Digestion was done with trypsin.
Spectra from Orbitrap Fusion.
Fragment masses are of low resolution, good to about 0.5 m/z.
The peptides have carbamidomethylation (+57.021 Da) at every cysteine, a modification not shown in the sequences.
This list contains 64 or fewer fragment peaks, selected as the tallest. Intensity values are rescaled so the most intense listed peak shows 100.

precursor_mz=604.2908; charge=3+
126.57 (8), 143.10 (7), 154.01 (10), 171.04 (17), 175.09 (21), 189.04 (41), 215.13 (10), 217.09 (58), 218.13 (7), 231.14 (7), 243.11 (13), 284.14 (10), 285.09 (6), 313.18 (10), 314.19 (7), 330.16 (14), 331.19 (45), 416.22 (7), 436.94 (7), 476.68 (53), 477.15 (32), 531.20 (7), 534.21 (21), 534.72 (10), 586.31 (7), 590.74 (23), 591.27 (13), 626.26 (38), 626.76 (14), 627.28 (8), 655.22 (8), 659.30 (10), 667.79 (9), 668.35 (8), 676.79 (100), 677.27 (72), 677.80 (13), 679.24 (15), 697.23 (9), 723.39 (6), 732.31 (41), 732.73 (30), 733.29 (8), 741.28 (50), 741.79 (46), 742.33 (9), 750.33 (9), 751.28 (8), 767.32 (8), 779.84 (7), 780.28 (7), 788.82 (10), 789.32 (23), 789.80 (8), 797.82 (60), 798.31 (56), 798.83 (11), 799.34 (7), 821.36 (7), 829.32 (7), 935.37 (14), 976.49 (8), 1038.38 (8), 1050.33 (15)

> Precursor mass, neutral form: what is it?
The m/z less the proton mass (1.00728), all multiplied by 3, is 1809.851 Da.

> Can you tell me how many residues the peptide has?
It contains 16 residues.

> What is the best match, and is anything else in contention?
- SELETALDNAASYDRR (prob. 0.99)

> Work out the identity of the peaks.
y1	175.09
y2	331.19
y6	767.32
y8^2	476.68
y9^2	534.21
y10^2	590.74
y11^2	626.26
y12^2	676.79
y13^2	741.79
y14^2	797.82
b2	217.09
b3	330.16
y5-NH3	679.24
y6-NH3	750.33
y7-NH3	821.36
y8-NH3	935.37
a2	189.04

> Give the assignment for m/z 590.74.
The identity of the m/z 590.74 peak is y10^2: the last 10 residues (LDNAASYDRR), charge 2+.